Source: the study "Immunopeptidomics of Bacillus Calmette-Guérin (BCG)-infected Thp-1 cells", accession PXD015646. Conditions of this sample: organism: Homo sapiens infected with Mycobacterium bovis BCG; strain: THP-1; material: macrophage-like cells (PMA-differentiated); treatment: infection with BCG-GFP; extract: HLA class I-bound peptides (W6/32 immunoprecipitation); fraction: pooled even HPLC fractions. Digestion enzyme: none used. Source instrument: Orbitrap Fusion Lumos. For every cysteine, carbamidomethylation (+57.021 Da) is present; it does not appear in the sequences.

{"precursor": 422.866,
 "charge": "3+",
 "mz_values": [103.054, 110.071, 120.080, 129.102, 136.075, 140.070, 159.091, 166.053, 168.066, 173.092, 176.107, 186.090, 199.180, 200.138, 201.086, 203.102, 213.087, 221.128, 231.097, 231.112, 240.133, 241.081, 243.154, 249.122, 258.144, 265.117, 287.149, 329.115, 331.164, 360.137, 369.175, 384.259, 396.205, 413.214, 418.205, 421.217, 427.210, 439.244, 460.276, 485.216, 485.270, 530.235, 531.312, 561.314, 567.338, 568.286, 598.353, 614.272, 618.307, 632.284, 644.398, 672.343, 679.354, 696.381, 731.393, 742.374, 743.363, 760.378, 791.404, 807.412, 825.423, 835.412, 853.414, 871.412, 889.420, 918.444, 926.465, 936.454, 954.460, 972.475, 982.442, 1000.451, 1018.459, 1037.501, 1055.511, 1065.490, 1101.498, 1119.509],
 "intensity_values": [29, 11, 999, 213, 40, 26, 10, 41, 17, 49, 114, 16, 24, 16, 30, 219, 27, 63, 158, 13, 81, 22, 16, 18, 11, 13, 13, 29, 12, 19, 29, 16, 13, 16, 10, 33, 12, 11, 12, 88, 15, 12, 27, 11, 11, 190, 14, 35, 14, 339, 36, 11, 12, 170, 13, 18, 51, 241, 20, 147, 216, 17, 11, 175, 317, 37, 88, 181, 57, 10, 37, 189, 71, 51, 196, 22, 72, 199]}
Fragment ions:
120.080 immonium F
136.075 immonium Y
166.053 y_1
203.102 internal TE-CO
213.087 internal TE-H2O
221.128 a_2
231.097 internal TE
231.112 b_2-H2O
240.133 internal EK-H2O
249.122 b_2
258.144 internal EK
265.117 y_2-CH4SO
329.115 y_2
360.137 internal TEE
421.217 y_3-CH4SO
485.216 y_3
561.314 internal EKFR
568.286 y_4-CH4SO
614.272 y_4-H2O
632.284 y_4
696.381 y_5-CH4SO
760.378 y_5
825.423 y_6-CH4SO
871.412 y_6-H2O
889.420 y_6
954.460 y_7-CH4SO
1000.451 y_7-H2O
1018.459 y_7
1055.511 y_8-CH4SO
1101.498 y_8-H2O
1119.509 y_8
Rank 1: FTEEKFRYM[Oxidation]
ID confidence: very strong, 99%
Modified residues: oxidation on M9 | Molecular formula: C58H83N13O17S | Share of listed intensity explained: 73% | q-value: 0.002